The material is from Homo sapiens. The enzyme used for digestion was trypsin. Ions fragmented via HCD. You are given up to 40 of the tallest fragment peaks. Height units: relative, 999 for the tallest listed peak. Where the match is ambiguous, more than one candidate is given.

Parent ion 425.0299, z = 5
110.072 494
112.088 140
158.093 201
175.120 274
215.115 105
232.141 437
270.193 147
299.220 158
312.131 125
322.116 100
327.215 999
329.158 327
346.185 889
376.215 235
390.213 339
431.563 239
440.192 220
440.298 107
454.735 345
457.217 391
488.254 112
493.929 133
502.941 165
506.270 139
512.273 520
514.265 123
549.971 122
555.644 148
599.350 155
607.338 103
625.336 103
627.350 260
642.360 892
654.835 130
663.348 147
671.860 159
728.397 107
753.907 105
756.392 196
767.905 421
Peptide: RLGLSDHEIDRLELQNGR
Match confidence: 99%
Modifications: none | Calculated mass: 2120.1087 Da | Precursor error: +2.1 ppm | Share of listed intensity explained: 79% | Bonds covered: 12 of 17 | Observed mass: 2120.113 Da | Order not fixed by the main ion series: R1-L2, S5-D6, I9-R11, L12-E13
Interpreted peaks:
mz,ion
110.072,imm(H)
112.088,imm(R-NH3)
158.093,y1-NH3
175.120,y1
215.115,y2-NH3
232.141,y2
270.193,b2
299.220,a3
327.215,b3
329.158,y3-NH3
346.185,y3
390.213,b7(2+)
431.563,b11(3+)
440.298,b4
454.735,b8(2+)
457.217,y4-NH3
493.929,y12(3+)
512.273,b13(3+)
514.265,EIDR internal
549.971,b14(3+)
607.338,y10(2+)
625.336,b6-NH3
642.360,b6
663.348,y11-NH3(2+)
671.860,y11(2+)
767.905,b13(2+)